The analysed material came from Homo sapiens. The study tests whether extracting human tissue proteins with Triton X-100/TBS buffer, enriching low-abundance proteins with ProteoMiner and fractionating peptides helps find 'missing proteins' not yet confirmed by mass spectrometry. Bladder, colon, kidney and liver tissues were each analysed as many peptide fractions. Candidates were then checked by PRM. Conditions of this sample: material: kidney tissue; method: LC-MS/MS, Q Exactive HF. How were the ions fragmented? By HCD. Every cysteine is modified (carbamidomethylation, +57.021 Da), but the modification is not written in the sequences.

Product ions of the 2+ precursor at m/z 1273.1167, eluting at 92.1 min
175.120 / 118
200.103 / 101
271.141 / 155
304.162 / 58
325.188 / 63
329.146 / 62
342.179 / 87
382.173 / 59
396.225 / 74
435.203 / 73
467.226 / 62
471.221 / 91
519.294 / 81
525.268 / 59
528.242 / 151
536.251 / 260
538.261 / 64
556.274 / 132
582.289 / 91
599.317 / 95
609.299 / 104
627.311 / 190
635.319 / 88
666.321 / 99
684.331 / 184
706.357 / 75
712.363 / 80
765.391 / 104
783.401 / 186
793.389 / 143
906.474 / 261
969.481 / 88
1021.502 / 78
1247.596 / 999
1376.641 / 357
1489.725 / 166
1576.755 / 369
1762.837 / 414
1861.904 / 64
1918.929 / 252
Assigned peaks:
y1 +R	175.12
y2 +E	304.16
y3 +M	435.20
y4 +T	536.25
y5 +V	635.32
y6 +A	706.36
y7 +S	793.39
y8 +L	906.47
y9 +D	1021.50
y11 +PE	1247.60
y12 +E	1376.64
y13 +L	1489.73
y14 +S	1576.76
y15 +W	1762.84
y16 +V	1861.90
y17 +G	1918.93
b3 +AAG	200.10
b4 +A	271.14
b5 +A	342.18
b6 +E	471.22
b7 +G	528.24
b8 +V	627.31
b9 +G	684.33
b10 +V	783.40
b11 +W	969.48
b8-H2O	609.30
b9-H2O	666.32
b10-H2O	765.39
a8	599.32
GAAE internal	329.15
Best hit: AAGAAEGVGVWSLEPEDLSAVTMER
Confidence in the match: very strong, 99%
Error: +0.9 ppm
Matched intensity: 88%
Bonds covered: 21 of 24
Organism: Homo sapiens
Neutral mass: 2544.219 Da
Stretches of unproven order: A1-G3, P15-E16